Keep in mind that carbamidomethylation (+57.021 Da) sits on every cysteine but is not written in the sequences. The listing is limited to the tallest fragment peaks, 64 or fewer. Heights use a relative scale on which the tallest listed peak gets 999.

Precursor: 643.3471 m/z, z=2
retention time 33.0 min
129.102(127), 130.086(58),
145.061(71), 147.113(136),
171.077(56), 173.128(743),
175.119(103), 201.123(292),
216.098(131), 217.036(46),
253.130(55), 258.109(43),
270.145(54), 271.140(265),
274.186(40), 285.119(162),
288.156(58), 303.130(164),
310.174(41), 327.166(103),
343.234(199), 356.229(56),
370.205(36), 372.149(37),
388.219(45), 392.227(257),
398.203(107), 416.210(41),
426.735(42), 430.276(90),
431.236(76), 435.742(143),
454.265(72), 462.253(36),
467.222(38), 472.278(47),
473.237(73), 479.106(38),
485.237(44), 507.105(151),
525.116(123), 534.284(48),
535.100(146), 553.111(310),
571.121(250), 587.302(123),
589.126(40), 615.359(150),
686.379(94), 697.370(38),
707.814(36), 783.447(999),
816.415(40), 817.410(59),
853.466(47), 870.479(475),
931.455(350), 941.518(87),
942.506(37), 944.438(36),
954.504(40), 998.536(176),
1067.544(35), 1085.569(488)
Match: SISGASPAGQGVVR - very strong
Modified residues: none; Elemental formula: C53H92N18O19; Theoretical neutral mass: 1284.6786 Da; Mass error: +0.8 ppm; Explained intensity: 59%; Source protein: V-type proton ATPase subunit H (A0A0F7SGI7); Organism: Phaffia rhodozyma; Order not shown by the fragments: S1-I2, P7-A8, G9-Q10, G11-V12
Interpreted peaks:
129.102(127) "n/a", 130.086(58) "n/a",
145.061(71) "SG internal", 147.113(136) "n/a",
171.077(56) "n/a", 173.128(743) "a2",
175.119(103) "y1", 201.123(292) "b2",
216.098(131) "SGA internal", 217.036(46) "n/a",
253.130(55) "n/a", 258.109(43) "n/a",
270.145(54) "b3-18", 271.140(265) "n/a",
274.186(40) "y2", 285.119(162) "n/a",
288.156(58) "b3", 303.130(164) "SGAS internal",
310.174(41) "n/a", 327.166(103) "b4-18",
343.234(199) "n/a", 356.229(56) "y3-17",
370.205(36) "n/a", 372.149(37) "n/a",
388.219(45) "a5", 392.227(257) "y8(2+)",
398.203(107) "b5-18", 416.210(41) "b5",
426.735(42) "y9-18(2+)", 430.276(90) "y4",
431.236(76) "n/a", 435.742(143) "y9(2+)",
454.265(72) "n/a", 462.253(36) "y10-18(2+)",
467.222(38) "n/a", 472.278(47) "n/a",
473.237(73) "n/a", 479.106(38) "n/a",
485.237(44) "b6-18", 507.105(151) "n/a",
525.116(123) "n/a", 534.284(48) "y12-18(2+)",
535.100(146) "n/a", 553.111(310) "n/a",
571.121(250) "n/a", 587.302(123) "n/a",
589.126(40) "n/a", 615.359(150) "y6",
686.379(94) "n/a", 697.370(38) "n/a",
707.814(36) "n/a", 783.447(999) "y8",
816.415(40) "n/a", 817.410(59) "n/a",
853.466(47) "n/a", 870.479(475) "y9",
931.455(350) "n/a", 941.518(87) "y10",
942.506(37) "n/a", 944.438(36) "n/a",
954.504(40) "n/a", 998.536(176) "y11",
1067.544(35) "n/a", 1085.569(488) "y12"

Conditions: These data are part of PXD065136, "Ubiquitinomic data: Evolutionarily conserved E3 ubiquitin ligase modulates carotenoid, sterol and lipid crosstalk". Sample species: Phaffia rhodozyma. Recorded for this sample: strain: CBS 6938; genotype: wild type; material: cells; time: 12 h culture; extract: K-ε-GG ubiquitin remnant peptide enrichment. Digested with trypsin. Instrument used: Q Exactive HF-X. Fragmentation used: HCD.